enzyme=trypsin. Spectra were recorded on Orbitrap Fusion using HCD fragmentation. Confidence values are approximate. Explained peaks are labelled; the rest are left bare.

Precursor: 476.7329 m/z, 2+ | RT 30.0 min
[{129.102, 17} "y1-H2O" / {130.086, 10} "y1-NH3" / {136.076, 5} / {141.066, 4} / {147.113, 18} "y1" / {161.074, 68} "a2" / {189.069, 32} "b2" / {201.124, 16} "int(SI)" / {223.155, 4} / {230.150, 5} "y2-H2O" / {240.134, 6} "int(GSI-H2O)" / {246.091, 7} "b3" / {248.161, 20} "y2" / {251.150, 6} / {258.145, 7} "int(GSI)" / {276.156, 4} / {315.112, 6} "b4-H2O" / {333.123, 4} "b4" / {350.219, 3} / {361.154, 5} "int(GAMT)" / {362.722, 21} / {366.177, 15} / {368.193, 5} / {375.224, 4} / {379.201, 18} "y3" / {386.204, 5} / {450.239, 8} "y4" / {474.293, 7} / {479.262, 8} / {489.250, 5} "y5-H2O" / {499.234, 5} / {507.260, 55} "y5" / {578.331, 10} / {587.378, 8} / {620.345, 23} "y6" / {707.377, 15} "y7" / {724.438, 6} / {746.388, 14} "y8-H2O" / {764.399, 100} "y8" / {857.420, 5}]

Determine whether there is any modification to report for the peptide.
No, nothing to report.

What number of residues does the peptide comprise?
Length: 10 residues.

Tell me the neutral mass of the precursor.
951.451 Da, which is the difference m/z − 1.00728 multiplied by 2.

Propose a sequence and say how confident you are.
{"GMGSIGAMTK": "secure"}
Probable co-eluting peptide: DIHIVVEK (2+, m/z 476.78): y2 276.156, b3 366.177, y3 375.224, y4 474.293, b4 479.262, b5 578.331, y5 587.378, y6 724.438